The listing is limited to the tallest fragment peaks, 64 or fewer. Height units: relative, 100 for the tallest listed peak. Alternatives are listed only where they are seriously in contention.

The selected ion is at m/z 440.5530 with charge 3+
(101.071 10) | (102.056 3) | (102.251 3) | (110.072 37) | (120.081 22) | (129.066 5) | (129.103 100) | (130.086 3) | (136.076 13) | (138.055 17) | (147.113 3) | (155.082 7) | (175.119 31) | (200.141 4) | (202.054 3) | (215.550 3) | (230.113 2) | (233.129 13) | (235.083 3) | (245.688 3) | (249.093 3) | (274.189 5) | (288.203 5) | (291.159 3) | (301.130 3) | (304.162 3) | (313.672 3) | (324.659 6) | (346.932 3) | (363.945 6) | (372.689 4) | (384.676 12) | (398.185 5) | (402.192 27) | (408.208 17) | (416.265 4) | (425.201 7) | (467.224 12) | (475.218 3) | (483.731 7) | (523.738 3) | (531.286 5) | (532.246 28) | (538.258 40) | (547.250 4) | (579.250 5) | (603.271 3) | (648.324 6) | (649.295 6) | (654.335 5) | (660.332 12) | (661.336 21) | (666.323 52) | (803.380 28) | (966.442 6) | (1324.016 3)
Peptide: GAKPYHQAYER
Conf.: confident, 99%
Runners-up: none
Modified residues: none; Theoretical neutral mass: 1318.6418 Da; Precursor mass error: -3.5 ppm; Backbone bonds with an ion: 9 of 10; From protein: ACT domain-containing protein (BJF96_g9901, A0A2J8DA83); Precursor neutral mass: 1318.637 Da; Order not shown by the fragments: G1-A2
What each peak is: 101.071 = a(2), 102.056 = immonium E, 110.072 = immonium H, 120.081 = b(3)-H2O^2, 129.066 = b(2), 136.076 = immonium Y, 175.119 = y(1), 200.141 = AK internal, 301.130 = YH internal, 304.162 = y(2), 324.659 = y(5)-H2O^2, 398.185 = PYH internal, 402.192 = y(6)^2, 467.224 = y(3), 475.218 = y(7)-NH3^2, 483.731 = y(7)^2, 523.738 = y(8)-NH3^2, 532.246 = y(8)^2, 538.258 = y(4), 649.295 = y(5)-NH3, 654.335 = b(6), 660.332 = precursor^2, 666.323 = y(5), 803.380 = y(6), 966.442 = y(7)

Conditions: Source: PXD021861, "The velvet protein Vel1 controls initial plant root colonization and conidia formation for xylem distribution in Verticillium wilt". Source species: Verticillium dahliae JR2. Experimental condition: strain: JR2; material: mycelium; medium: potato dextrose medium; time: 72 h growth; extract: GFP-Trap affinity pull-down. Digested with trypsin. Spectra from Q Exactive HF. Fragments with a clear isotope pattern were recalculated as singly charged ions.